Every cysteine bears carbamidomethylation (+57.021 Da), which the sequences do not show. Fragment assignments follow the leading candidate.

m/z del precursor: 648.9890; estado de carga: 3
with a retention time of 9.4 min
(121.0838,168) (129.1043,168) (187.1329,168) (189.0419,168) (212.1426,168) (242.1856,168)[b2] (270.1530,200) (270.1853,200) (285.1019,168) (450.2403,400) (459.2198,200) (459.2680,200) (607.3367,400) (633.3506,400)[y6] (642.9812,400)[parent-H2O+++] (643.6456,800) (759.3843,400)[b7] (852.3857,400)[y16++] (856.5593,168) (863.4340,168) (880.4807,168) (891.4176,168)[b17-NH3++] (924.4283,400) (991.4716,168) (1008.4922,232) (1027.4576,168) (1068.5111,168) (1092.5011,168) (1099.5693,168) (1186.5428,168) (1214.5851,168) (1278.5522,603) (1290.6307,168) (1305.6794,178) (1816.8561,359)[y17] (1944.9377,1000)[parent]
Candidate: KLSDESVSAEEHSQISAK
Match confidence: 0.90
Lower-ranked matches: n/a
Chemical formula: C80H133N23O33
Explained intensity: 33%
Bonds covered: 4 of 17
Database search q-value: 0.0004
Measured neutral mass: 1943.945 Da
Order taken from the database: S3-V7, S8-H12, S13-K18

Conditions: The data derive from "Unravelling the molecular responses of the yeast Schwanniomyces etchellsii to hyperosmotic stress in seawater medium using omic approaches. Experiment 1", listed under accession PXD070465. Conditions of this sample: organism: Schwanniomyces etchellsii; strain: CECT 11406; material: yeast cells. The protein sample was treated with trypsin for digestion. Data acquired on TripleTOF 6600+.